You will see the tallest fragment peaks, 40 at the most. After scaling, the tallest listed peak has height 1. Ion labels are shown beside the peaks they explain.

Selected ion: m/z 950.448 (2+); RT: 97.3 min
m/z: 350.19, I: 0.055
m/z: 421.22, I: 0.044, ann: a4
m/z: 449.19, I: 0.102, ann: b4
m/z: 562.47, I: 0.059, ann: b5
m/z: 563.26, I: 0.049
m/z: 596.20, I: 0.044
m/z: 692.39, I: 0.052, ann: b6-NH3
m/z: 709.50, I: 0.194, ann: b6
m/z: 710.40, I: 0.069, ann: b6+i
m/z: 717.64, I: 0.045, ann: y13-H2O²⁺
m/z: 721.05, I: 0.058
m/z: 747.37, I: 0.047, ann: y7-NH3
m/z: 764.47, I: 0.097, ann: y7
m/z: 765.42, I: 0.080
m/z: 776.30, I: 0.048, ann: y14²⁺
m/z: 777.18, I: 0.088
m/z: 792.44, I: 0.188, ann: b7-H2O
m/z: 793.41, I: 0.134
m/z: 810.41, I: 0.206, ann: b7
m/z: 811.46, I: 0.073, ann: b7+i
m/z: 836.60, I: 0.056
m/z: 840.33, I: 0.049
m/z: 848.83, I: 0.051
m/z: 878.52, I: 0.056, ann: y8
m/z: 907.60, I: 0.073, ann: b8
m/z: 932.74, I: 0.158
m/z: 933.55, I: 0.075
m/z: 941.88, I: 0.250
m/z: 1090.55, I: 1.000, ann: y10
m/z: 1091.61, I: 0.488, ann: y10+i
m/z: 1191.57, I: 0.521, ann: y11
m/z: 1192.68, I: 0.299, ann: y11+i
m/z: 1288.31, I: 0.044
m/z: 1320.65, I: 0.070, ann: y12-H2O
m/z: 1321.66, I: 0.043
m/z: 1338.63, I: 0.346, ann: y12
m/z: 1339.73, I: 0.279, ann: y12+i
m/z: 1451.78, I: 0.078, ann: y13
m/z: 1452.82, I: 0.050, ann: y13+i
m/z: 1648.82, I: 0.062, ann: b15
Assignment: ADYVIFTPDNPANDDPK[Label:13C(6)15N(2)]
Probability: 99%
Modifications: a heavy SILAC label on K17
Chemical formula: C78[13C]6H122N18[15N]2O30
Calculated monoisotopic mass: 1898.8778 Da
Explained intensity: 79%
Backbone bonds with an ion: 9 of 16
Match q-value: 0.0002
Source protein: UDP-N-acetylmuramoyl-L-alanyl-D-glutamate--L-lysine ligase (murE, P65479)
Organism: Staphylococcus aureus
Measured neutral mass: 1898.881 Da

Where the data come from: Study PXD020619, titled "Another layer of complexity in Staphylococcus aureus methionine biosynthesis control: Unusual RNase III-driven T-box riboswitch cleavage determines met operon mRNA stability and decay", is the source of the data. Species of origin: Staphylococcus aureus subsp. aureus str. Newman. Proteolysis was carried out with trypsin. Precursor fragmentation: CID. The fragment scans are low resolution (about ±0.5 m/z).